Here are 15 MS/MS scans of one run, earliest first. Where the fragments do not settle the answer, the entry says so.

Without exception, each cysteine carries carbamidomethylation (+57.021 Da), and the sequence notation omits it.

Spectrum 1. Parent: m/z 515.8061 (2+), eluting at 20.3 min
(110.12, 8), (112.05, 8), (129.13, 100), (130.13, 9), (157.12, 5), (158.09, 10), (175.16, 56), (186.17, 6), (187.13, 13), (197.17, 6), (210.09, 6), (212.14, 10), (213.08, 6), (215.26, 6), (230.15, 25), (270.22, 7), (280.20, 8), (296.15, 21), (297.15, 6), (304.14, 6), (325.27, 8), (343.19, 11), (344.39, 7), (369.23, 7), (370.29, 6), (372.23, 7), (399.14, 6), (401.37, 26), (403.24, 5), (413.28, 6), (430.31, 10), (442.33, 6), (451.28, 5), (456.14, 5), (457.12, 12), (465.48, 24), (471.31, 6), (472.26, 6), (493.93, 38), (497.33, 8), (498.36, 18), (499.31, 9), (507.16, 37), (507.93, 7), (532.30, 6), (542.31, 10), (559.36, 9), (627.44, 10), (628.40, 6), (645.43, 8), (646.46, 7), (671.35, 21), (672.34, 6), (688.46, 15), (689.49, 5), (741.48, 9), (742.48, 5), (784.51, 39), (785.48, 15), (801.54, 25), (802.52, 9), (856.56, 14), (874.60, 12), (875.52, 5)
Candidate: TKLEEVRR
Reliability: 95%
Close rivals: none close
Mods: none; Calculated mass: 1029.5931 Da; Order taken from the database: V6-R7
Ion assignments:
- y1, 175.16
- y3, 430.31
- y4, 559.36
- y4^2+, 280.20
- y5, 688.46
- y6, 801.54
- y6^2+, 401.37
- y7^2+, 465.48
- b2, 230.15
- b3, 343.19
- b7, 856.56
- y1-H2O, 157.12
- y1-NH3, 158.09
- y3-NH3, 413.28
- y4-NH3, 542.31
- y5-NH3, 671.35
- b2-H2O, 212.14
- b3-H2O, 325.27
- precursor-H2O^2+, 507.16
- y5-NH3 iso1, 672.34
- y5 iso1, 689.49
- y6 iso1, 802.52

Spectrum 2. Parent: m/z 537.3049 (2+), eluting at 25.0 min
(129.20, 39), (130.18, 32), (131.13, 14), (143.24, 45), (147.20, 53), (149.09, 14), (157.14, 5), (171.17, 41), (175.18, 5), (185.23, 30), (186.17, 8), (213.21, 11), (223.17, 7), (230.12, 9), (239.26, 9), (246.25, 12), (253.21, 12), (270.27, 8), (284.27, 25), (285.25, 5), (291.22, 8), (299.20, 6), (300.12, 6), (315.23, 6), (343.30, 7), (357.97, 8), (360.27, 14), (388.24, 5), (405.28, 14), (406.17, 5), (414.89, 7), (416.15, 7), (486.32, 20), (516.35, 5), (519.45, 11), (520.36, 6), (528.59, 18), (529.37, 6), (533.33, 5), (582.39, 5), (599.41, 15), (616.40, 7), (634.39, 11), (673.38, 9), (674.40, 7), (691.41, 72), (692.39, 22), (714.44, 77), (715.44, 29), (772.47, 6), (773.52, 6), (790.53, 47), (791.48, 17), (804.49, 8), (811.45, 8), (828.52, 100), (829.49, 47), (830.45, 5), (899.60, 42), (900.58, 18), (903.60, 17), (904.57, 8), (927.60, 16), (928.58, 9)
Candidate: AVIVGTQNSGK
Reliability: 99%
Close rivals: none close
Mods: none; Calculated mass: 1072.5877 Da; Order taken from the database: A1-V2, S9-G10
Ion assignments:
- y1, 147.20
- y3, 291.22
- y4, 405.28
- y5, 533.33
- y6, 634.39
- y7, 691.41
- y8, 790.53
- y9, 903.60
- b2, 171.17
- b3, 284.27
- b10, 927.60
- y1-H2O, 129.20
- y4-NH3, 388.24
- y5-NH3, 516.35
- y6-H2O, 616.40
- y7-H2O, 673.38
- y8-H2O, 772.47
- y8-NH3, 773.52
- a2, 143.24
- precursor-H2O^2+, 528.59
- y4 iso1, 406.17
- y7 iso1, 692.39
- y8 iso1, 791.48
- y9 iso1, 904.57
- b10 iso1, 928.58

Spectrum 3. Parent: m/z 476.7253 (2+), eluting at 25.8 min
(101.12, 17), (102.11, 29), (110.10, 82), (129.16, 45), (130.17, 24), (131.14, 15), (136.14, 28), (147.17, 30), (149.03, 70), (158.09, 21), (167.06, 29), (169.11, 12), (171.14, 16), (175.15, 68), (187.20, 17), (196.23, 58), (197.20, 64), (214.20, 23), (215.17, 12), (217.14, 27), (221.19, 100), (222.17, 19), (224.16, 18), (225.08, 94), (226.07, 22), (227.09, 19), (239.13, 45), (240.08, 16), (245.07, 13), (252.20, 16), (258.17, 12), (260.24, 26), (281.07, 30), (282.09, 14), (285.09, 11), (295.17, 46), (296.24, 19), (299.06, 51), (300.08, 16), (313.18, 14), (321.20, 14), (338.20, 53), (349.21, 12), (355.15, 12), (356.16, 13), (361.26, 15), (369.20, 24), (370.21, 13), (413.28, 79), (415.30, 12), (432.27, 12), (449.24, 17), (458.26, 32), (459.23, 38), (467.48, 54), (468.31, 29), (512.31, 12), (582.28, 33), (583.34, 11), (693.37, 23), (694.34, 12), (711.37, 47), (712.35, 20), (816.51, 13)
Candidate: QLEDEYR
Reliability: 95%
Close rivals: none close
Mods: none; Calculated mass: 951.4298 Da; Order taken from the database: Q1-L2, D4-E5
Ion assignments:
- y1, 175.15
- y2, 338.20
- y4, 582.28
- y5, 711.37
- y5^2+, 356.16
- y1-NH3, 158.09
- y2-NH3, 321.20
- y3-H2O, 449.24
- b2-H2O, 224.16
- a1, 101.12
- a2, 214.20
- imm(Y), 136.14
- y4 iso1, 583.34
- y5 iso1, 712.35

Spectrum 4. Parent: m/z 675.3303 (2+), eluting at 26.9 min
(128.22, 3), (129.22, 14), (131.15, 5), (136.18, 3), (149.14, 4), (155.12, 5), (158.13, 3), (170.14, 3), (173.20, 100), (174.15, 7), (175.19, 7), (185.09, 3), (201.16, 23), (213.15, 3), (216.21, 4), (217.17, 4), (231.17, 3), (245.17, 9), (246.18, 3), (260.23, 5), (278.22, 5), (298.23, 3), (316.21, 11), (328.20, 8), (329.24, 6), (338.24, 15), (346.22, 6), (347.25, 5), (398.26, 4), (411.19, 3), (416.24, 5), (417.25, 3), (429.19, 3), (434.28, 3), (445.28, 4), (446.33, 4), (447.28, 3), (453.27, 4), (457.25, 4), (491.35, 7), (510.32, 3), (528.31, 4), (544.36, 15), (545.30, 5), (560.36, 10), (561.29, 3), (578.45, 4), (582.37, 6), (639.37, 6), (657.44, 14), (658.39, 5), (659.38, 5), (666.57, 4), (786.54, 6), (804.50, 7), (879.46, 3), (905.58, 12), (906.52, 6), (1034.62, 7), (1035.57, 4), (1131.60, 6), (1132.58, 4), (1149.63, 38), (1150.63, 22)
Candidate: TVDETEPSGSSKI
Reliability: 99%
Close rivals: none close
Mods: none; Calculated mass: 1348.6358 Da; Order taken from the database: T1-V2, K12-I13
Ion assignments:
- y2, 260.23
- y4, 434.28
- y5, 491.35
- y6, 578.45
- y7^2+, 338.24
- y8, 804.50
- y9, 905.58
- y9^2+, 453.27
- y10, 1034.62
- y11, 1149.63
- b2, 201.16
- b3, 316.21
- b4, 445.28
- y4-H2O, 416.24
- y6-H2O, 560.36
- y8-H2O, 786.54
- y11-H2O, 1131.60
- b3-H2O, 298.23
- b5-H2O, 528.31
- a2, 173.20
- y7-H2O or b6-H2O, 657.44
- y9 iso1, 906.52
- y10 iso1, 1035.57
- y11 iso1, 1150.63

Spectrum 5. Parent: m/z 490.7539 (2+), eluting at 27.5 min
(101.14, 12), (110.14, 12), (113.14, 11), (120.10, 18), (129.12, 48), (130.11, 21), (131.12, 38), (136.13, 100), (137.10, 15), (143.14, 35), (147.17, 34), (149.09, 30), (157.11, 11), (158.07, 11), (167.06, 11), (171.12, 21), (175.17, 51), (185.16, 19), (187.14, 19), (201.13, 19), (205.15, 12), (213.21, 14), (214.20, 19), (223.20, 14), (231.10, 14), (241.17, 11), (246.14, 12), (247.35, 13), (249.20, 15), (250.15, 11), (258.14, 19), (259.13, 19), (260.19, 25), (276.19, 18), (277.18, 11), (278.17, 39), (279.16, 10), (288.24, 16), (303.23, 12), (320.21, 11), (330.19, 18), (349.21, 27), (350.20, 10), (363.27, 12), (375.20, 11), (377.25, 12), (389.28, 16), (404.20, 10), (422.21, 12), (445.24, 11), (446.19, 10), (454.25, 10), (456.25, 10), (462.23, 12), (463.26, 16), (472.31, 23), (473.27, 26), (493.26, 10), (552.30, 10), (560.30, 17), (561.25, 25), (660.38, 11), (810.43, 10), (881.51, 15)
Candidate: VAEEYIEK
Reliability: 95%
Close rivals: none close
Mods: none; Calculated mass: 979.4862 Da; Order taken from the database: none
Ion assignments:
- y1, 147.17
- y2, 276.19
- y3, 389.28
- y4, 552.30
- y6, 810.43
- y7, 881.51
- b2, 171.12
- y1-H2O, 129.12
- y2-H2O, 258.14
- y2-NH3, 259.13
- a2, 143.14
- imm(Y), 136.13

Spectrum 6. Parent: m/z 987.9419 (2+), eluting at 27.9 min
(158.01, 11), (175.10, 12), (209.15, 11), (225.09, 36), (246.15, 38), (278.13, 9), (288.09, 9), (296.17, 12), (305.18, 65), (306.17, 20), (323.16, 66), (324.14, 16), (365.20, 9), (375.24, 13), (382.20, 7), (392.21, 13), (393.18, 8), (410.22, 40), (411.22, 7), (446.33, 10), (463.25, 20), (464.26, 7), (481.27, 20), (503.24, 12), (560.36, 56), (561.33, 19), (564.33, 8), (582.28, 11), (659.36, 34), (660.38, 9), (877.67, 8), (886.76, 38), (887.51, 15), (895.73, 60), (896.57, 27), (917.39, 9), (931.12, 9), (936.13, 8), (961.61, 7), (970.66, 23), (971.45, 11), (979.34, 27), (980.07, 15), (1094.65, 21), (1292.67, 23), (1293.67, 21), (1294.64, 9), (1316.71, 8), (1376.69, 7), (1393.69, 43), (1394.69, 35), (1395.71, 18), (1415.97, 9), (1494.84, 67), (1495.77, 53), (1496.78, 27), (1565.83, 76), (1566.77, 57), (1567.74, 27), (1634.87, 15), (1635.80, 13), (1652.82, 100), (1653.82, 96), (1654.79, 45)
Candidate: not identified

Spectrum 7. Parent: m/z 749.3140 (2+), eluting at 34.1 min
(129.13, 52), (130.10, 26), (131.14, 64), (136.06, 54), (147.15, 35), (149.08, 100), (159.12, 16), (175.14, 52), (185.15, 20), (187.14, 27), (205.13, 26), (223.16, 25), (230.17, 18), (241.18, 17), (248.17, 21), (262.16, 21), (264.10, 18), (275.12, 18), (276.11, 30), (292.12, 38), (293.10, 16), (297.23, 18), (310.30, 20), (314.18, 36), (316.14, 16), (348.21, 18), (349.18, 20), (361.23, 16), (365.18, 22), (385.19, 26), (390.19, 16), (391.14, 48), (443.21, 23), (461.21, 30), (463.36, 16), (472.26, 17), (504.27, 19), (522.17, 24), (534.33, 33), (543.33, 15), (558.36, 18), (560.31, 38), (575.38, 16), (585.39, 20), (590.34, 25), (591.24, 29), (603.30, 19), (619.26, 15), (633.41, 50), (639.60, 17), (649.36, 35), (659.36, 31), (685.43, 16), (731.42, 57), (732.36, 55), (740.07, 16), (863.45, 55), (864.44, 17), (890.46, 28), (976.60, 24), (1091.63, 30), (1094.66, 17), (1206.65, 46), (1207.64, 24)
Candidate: no confident match

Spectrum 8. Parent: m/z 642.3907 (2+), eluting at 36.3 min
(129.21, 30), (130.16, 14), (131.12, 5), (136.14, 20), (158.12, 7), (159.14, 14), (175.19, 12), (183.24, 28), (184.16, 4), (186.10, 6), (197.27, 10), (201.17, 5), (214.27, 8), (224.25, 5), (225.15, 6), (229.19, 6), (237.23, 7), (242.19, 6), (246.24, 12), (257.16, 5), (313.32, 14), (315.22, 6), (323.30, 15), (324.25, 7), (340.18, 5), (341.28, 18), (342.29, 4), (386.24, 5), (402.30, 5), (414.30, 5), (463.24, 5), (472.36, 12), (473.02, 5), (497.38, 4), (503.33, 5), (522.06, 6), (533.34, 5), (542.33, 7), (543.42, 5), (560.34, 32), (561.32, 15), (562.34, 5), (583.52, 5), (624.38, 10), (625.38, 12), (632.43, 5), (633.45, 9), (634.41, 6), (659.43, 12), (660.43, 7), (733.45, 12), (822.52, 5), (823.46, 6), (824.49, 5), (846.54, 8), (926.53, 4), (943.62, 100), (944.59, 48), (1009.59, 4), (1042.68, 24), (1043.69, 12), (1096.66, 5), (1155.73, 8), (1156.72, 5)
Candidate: KIVPLTTEVAGR
Reliability: 98%
Close rivals: none close
Mods: none; Calculated mass: 1282.7609 Da; Order taken from the database: T7-E8, V9-G11
Ion assignments:
- y1, 175.19
- y4, 402.30
- y6, 632.43
- y7, 733.45
- y8, 846.54
- y9, 943.62
- y9^2+, 472.36
- y10, 1042.68
- y11, 1155.73
- b2, 242.19
- b3, 341.28
- y1-NH3, 158.12
- y9-NH3, 926.53
- b2-H2O, 224.25
- b2-NH3, 225.15
- b3-H2O, 323.30
- b5-H2O, 533.34
- a2, 214.27
- a3, 313.32
- precursor-H2O^2+, 633.45
- y9 iso1, 944.59
- y10 iso1, 1043.69
- y11 iso1, 1156.72

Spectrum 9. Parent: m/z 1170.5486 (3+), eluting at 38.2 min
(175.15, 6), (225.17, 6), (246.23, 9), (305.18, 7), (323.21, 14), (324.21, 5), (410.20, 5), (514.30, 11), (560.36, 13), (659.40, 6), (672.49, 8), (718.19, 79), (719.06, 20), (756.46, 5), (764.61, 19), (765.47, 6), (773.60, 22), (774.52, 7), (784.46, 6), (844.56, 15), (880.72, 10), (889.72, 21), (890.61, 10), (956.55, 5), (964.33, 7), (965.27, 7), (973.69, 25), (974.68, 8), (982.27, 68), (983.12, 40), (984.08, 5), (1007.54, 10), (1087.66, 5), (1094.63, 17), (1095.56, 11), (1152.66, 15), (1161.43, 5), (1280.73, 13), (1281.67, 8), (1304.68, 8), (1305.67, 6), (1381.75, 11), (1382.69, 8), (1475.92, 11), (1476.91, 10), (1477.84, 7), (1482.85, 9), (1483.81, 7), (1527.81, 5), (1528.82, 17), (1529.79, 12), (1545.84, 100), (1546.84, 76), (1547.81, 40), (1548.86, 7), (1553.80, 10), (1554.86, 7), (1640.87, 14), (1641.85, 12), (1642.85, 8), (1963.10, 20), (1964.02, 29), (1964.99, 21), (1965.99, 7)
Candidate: unknown

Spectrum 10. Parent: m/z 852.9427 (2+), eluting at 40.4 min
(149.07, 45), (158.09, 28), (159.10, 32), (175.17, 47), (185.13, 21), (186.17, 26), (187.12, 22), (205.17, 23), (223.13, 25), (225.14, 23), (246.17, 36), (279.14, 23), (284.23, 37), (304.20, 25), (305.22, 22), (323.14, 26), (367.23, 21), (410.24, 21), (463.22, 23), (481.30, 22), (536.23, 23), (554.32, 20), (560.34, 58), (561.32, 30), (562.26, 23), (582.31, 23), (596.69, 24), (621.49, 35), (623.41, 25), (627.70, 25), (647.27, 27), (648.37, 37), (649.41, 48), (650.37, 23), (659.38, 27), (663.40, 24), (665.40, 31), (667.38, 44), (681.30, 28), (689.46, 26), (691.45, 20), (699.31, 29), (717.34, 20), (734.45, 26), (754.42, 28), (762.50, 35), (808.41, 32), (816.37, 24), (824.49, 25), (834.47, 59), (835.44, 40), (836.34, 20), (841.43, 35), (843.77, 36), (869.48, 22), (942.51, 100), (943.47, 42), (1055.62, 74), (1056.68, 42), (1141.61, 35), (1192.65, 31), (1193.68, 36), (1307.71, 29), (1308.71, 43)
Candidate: no peptide assigned

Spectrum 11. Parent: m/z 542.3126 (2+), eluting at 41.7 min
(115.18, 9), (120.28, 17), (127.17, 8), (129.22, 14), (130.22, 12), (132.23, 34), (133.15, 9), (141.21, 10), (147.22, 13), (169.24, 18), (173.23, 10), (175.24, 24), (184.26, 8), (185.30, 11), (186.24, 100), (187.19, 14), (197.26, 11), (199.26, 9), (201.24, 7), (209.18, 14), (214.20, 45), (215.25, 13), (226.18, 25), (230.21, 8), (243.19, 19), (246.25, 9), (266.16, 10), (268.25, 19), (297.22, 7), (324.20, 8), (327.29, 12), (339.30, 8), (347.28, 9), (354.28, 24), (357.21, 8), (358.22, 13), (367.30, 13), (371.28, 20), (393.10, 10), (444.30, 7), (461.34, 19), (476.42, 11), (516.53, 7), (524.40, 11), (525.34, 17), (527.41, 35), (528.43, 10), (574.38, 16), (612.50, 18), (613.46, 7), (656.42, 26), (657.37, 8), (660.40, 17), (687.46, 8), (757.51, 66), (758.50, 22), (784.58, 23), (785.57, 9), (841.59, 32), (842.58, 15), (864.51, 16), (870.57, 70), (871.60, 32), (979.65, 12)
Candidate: NVLTEGVPVR
Reliability: 95%
Close rivals: none close
Mods: none; Calculated mass: 1082.6084 Da; Order taken from the database: N1-V2, G6-V7, P8-V9
Ion assignments:
- y1, 175.24
- y3, 371.28
- y5, 527.41
- y6, 656.42
- y7, 757.51
- y8, 870.57
- b2, 214.20
- b3, 327.29
- y3-NH3, 354.28
- a2, 186.24
- y5 iso1, 528.43
- y6 iso1, 657.37
- y7 iso1, 758.50
- y8 iso1, 871.60

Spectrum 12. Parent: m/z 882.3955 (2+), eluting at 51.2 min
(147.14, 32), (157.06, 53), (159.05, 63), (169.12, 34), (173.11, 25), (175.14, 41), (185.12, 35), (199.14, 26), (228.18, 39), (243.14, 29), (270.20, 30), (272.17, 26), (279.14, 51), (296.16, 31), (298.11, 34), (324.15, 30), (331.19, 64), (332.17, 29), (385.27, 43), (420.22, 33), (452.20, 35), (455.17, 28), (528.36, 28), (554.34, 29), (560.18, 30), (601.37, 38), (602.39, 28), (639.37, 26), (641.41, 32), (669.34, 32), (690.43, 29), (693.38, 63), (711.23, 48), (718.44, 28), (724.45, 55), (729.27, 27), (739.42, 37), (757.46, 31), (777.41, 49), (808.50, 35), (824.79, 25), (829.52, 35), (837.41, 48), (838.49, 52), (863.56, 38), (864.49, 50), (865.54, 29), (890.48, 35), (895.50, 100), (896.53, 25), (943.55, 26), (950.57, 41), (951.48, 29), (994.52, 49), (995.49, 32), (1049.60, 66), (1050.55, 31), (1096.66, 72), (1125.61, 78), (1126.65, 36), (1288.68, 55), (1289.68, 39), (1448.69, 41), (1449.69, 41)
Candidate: DTVCYMVSDIQYGGR
Reliability: 99%
Close rivals: none close
Mods: only the fixed ones; Calculated mass: 1762.7655 Da; Order taken from the database: T2-V3, I10-Q11, Y12-G14
Ion assignments:
- y1, 175.14
- y4, 452.20
- y6, 693.38
- y7, 808.50
- y8, 895.50
- y9, 994.52
- y10, 1125.61
- y11, 1288.68
- y12, 1448.69
- y14^2+, 824.79
- b5, 639.37
- y3-NH3, 272.17
- y10-H2O^2+, 554.34
- b2-H2O, 199.14
- b3-H2O, 298.11
- y8 iso1, 896.53
- y9 iso1, 995.49
- y10 iso1, 1126.65
- y11 iso1, 1289.68
- y12 iso1, 1449.69

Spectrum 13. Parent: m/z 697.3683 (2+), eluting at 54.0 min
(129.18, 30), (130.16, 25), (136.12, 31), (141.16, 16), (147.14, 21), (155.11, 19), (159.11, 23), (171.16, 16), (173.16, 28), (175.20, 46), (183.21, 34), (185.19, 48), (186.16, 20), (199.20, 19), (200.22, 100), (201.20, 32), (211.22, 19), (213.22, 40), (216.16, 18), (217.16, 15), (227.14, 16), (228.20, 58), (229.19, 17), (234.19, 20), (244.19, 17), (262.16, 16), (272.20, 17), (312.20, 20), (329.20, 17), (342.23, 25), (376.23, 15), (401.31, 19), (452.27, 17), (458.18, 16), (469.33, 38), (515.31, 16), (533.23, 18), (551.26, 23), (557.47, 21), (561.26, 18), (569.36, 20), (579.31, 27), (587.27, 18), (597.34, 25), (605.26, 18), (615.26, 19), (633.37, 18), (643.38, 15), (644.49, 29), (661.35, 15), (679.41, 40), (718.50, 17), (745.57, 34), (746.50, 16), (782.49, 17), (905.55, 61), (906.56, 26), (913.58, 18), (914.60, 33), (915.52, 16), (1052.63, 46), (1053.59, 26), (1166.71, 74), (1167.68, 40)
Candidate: NINFCTSGVLLR
Reliability: 99%
Close rivals: none close
Mods: only the fixed ones; Calculated mass: 1392.7184 Da; Order taken from the database: N1-I2, G8-V9
Ion assignments:
- y1, 175.20
- y3, 401.31
- y5, 557.47
- y6, 644.49
- y7, 745.57
- y8, 905.55
- y9, 1052.63
- y10, 1166.71
- b2, 228.20
- b3, 342.23
- b2-NH3, 211.22
- a2, 200.22
- y7 iso1, 746.50
- y8 iso1, 906.56
- y9 iso1, 1053.59
- y10 iso1, 1167.68

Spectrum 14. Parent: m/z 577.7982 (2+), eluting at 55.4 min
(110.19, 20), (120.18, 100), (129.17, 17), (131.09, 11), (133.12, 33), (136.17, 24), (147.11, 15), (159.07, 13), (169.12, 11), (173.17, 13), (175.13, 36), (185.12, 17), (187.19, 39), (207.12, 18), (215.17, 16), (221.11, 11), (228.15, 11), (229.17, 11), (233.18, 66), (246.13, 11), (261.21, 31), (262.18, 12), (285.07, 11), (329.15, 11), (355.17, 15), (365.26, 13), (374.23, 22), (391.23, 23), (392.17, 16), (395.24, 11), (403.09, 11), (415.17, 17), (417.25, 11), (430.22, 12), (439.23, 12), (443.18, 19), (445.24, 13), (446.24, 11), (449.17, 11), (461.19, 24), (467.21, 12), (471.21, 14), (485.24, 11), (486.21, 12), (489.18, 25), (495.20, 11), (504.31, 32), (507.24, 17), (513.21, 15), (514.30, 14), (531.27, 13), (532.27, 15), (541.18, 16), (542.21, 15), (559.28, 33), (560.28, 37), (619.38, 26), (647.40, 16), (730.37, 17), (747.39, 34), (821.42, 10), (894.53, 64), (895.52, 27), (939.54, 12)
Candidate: FLFQDLSER
Reliability: 95%
Close rivals: none close
Mods: none; Calculated mass: 1153.5768 Da; Order taken from the database: F1-L2, S7-E8
Ion assignments:
- y1, 175.13
- y3, 391.23
- y4, 504.31
- y5, 619.38
- y6, 747.39
- y7, 894.53
- b2, 261.21
- y6-NH3, 730.37
- a2, 233.18
- y3-NH3 or y6^2+, 374.23
- y7 iso1, 895.52

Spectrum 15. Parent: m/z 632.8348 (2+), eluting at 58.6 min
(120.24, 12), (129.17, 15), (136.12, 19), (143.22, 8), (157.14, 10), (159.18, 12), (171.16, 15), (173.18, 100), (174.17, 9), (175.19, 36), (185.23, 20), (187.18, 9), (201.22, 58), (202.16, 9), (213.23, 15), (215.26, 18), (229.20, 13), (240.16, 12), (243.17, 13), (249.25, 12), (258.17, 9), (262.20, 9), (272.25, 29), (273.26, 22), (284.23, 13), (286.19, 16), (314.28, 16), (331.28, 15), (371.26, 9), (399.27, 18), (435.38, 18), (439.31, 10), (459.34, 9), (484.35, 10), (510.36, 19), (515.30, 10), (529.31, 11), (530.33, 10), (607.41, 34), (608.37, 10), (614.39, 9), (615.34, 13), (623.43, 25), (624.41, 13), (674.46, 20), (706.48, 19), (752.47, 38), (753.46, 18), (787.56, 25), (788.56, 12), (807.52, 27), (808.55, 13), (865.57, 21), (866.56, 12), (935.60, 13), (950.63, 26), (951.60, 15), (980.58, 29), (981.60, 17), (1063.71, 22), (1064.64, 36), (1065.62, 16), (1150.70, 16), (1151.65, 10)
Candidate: SIEQTVGDIFR
Reliability: 95%
Close rivals: none close
Mods: none; Calculated mass: 1263.6459 Da; Order taken from the database: S1-I2, G7-D8, I9-F10
Ion assignments:
- y1, 175.19
- y3, 435.38
- y5, 607.41
- y6, 706.48
- y7, 807.52
- y8, 935.60
- y9, 1064.64
- b2, 201.22
- a2, 173.18
- imm(F), 120.24
- y5 iso1, 608.37
- y7 iso1, 808.55
- y9 iso1, 1065.62

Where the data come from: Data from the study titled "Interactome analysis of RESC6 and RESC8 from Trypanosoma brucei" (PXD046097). The material is from Trypanosoma brucei. Biotin labelling (100 µM, 20 min), mitochondrial isolation, streptavidin bead pulldown, SDS-aided on-bead precipitation and trypsin digestion; nano-LC on a 65 cm CSH C18 column, Orbitrap Fusion Lumos, DDA with HCD and ion trap MS2. Conditions of this sample: strain: procyclic form 29-13; material: mitochondrial extract; extract: streptavidin pulldown of biotinylated proteins; genotype: RESC8-TurboID, RESC14 RNAi. Protease: trypsin. The measurements used Orbitrap Fusion Lumos as the mass spectrometer and HCD for fragmentation. MS2 resolution: low (0.5 m/z tolerance).